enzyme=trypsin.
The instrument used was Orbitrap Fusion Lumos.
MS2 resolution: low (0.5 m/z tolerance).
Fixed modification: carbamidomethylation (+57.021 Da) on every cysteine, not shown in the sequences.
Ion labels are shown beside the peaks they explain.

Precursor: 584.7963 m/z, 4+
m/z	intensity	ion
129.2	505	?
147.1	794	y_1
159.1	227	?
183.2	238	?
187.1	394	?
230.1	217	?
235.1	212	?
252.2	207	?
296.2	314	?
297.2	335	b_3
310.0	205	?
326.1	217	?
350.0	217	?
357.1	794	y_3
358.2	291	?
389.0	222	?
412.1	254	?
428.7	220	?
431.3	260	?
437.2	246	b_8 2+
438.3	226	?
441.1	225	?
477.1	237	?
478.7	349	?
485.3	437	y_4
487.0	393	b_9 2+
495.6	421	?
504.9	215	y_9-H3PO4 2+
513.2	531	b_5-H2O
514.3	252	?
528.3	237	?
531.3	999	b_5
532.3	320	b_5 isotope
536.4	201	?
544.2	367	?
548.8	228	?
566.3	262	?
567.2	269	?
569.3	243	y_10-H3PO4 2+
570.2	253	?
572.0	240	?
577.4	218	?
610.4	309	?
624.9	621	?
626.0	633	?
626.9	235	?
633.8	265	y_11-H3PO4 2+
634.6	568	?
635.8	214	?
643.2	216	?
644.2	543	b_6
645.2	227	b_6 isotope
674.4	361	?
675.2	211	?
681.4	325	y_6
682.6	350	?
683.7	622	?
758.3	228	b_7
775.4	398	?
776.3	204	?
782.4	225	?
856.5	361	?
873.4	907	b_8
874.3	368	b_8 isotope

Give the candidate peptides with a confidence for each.
KPASFLNDVEEEES[+79.9663]PVKPLK, probability 0.99

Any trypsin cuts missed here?
None.

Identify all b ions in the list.
b3, b5, b6, b7, b8 and b9.

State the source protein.
Protein SPA2 (SPA2, P23201), residues 572 to 591.

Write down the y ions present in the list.
y1, y3, y4 and y6.